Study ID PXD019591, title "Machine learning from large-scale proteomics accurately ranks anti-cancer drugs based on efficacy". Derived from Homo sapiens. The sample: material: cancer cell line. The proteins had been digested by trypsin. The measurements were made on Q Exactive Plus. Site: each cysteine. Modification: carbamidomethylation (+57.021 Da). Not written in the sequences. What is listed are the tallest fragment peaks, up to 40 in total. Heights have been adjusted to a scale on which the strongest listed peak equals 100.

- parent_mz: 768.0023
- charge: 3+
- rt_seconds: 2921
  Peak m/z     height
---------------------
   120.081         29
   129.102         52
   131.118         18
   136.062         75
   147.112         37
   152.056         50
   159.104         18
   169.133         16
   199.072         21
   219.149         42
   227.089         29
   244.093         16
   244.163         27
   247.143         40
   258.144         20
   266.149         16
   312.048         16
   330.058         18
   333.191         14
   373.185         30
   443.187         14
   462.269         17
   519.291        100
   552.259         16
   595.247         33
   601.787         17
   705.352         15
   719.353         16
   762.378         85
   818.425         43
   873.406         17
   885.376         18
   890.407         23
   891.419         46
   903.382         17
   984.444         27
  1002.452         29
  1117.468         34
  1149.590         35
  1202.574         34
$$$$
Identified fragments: {"147.112": "y1 +K", "519.291": "y4 +PFQ", "705.352": "y6 +GE", "762.378": "y7 +G", "891.419": "y8 +E", "244.093": "b2 +QD", "903.382": "b8", "1002.452": "b9 +V", "129.102": "y1-H2O", "258.144": "y2-NH3", "873.406": "y8-H2O", "1202.574": "y11-H3PO4", "601.787": "y11-H3PO4++", "885.376": "b8-H2O", "443.187": "b8-H2O++", "984.444": "b9-H2O", "373.185": "internal PFQ", "120.081": "immonium F"}
Putative IDs:
- QDKPMDTSVLS[+79.9663]EEGGEPFQK, 90%
PTMs: phosphorylation on S11 | Formula: C94H149N24O39PS | Theoretical neutral mass: 2300.9872 Da | Mass error: -0.9 ppm | Matched intensity: 49% | Neutral mass: 2300.985 Da | Order not fixed by the main ion series: Q1-D2, K3-S8, L10-E12, G15-E16, P17-Q19